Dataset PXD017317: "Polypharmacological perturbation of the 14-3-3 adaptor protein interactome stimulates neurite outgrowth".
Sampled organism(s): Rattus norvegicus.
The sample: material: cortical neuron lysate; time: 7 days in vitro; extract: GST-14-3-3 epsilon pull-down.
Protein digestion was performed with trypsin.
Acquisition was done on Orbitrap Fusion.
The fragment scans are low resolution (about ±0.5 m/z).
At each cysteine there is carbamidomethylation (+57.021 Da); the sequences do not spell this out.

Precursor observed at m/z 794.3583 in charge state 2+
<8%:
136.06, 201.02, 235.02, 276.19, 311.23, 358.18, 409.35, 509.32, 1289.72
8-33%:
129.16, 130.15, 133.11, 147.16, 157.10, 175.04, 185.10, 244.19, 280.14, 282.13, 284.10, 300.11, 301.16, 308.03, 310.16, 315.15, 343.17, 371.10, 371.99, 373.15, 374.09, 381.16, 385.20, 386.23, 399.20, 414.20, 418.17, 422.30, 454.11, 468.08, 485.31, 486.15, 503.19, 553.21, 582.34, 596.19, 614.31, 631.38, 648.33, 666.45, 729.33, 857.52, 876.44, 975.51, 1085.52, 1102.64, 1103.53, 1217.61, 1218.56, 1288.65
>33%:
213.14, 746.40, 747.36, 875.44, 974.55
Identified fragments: y1 (175.04); y4 (418.17); y7 (746.40); y8 (875.44); y9 (974.55); y10 (1102.64); y11 (1217.61); y12 (1288.65); b2 (185.10); b3 (300.11); b4 (371.10); b5 (486.15); b6 (614.31); y2-H2O (244.19); y6-H2O (631.38); y7-NH3 (729.33); y10-NH3 (1085.52); b3-H2O (282.13); b6-H2O (596.19); a4 (343.17); a2 or y1-H2O (157.10); y7 M+1 (747.36); y8 M+1 (876.44); y9 M+1 (975.51); y10 M+1 (1103.53); y11 M+1 (1218.56); y12 M+1 (1289.72)
Proposed sequence: SPDADQVEPACGVSR 99%
Modifications: only the fixed ones; Chemical formula: C63H102N20O26S; Theoretical neutral mass: 1586.6995 Da; Share of listed intensity explained: 56%; Bonds covered: 9 of 14; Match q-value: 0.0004; Source protein: Protein FAM110B (Fam110b, Q5BJX5); Location: 234-248; Taxon: Rattus norvegicus; Precursor neutral mass: 1586.702 Da